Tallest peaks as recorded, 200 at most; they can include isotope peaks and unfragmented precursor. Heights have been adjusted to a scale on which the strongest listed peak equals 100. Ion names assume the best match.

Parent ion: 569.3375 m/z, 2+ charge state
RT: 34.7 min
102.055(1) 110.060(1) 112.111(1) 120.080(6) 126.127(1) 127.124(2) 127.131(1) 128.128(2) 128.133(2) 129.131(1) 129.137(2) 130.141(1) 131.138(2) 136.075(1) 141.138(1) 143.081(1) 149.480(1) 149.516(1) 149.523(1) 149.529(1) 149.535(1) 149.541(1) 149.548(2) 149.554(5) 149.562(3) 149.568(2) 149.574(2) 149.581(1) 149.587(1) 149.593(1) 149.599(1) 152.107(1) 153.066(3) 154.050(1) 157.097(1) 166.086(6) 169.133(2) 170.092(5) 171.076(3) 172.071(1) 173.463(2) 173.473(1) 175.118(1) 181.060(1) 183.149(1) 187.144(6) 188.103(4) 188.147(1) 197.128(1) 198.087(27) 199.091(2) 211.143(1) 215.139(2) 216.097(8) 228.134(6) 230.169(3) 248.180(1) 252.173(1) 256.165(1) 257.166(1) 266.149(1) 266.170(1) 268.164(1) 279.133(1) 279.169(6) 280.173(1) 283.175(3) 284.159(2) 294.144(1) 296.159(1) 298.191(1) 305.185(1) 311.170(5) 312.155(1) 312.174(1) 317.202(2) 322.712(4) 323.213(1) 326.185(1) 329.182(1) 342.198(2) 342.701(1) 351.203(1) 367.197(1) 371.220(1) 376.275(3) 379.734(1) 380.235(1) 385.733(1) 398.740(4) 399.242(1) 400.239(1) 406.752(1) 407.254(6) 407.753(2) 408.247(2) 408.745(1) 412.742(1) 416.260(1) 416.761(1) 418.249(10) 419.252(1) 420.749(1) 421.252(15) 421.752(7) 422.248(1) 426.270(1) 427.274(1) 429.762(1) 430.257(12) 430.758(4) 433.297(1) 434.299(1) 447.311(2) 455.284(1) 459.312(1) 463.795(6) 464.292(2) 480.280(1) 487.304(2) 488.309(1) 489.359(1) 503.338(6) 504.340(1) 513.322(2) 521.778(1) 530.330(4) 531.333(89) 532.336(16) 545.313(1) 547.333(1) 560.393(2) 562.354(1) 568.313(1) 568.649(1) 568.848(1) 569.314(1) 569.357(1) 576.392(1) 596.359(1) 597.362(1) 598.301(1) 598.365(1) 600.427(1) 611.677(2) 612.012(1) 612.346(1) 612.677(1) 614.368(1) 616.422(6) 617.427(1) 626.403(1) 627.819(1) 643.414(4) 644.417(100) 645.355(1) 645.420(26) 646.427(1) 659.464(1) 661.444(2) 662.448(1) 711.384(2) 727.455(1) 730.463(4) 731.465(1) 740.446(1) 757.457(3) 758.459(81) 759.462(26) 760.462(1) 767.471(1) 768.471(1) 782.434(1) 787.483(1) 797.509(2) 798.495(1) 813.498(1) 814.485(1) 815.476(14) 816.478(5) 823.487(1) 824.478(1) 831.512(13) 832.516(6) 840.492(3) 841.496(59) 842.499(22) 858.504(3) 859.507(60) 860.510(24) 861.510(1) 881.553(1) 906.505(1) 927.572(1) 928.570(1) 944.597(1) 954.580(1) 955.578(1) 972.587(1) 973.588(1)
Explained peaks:
166.09	y1 +F
279.17	y2 +I
317.20	b1 +[TMT6plex]-S
418.25	b2 +T
531.33	b3 +L
644.42	b4 +I
758.46	b5 +N
859.51	b6 +T
972.59	b7 +I
400.24	b2-H2O
513.32	b3-H2O
626.40	b4-H2O
740.45	b5-H2O
841.50	b6-H2O
954.58	b7-H2O
503.34	a3
616.42	a4
730.46	a5
831.51	a6
944.60	a7
187.14	internal TL-CO
188.10	internal NT-CO
197.13	internal TL-H2O
198.09	internal NT-H2O
215.14	internal TL
216.10	internal NT
228.13	internal IN
311.17	internal INT-H2O
329.18	internal INT
120.08	imm(F)
230.17	tag ion
126.13	tag reporter
127.12	tag reporter
127.13	tag reporter
128.13	tag reporter
128.13	tag reporter
129.13	tag reporter
129.14	tag reporter
130.14	tag reporter
131.14	tag reporter
188.15	internal TL-CO M+1
199.09	internal NT-H2O M+1
280.17	y2 M+1
312.17	internal INT-H2O M+1
419.25	b2 M+1
504.34	a3 M+1
532.34	b3 M+1
617.43	a4 M+1
645.42	b4 M+1
646.43	b4 M+2
731.47	a5 M+1
759.46	b5 M+1
760.46	b5 M+2
832.52	a6 M+1
842.50	b6-H2O M+1
860.51	b6 M+1
861.51	b6 M+2
955.58	b7-H2O M+1
973.59	b7 M+1
Best candidate: [TMT6plex]-STLINTIF (99%)
Share of listed intensity explained: 75%; From protein: Putative GTP binding protein (CTHT_0001700, G0RZ49); Residues: 48-55; Specificity: one end was not made by the enzyme

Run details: The sample was prepared from Thermochaetoides thermophila. Experimental condition: strain: CGMCC 3.17990; material: mycelium; medium: CCM medium; time: 3 days growth; temperature: 30, 50 and 55 °C mixed in one TMT set; fraction: 2. Digestion protease: trypsin. Recorded with HCD fragmentation (instrument: Q Exactive Plus).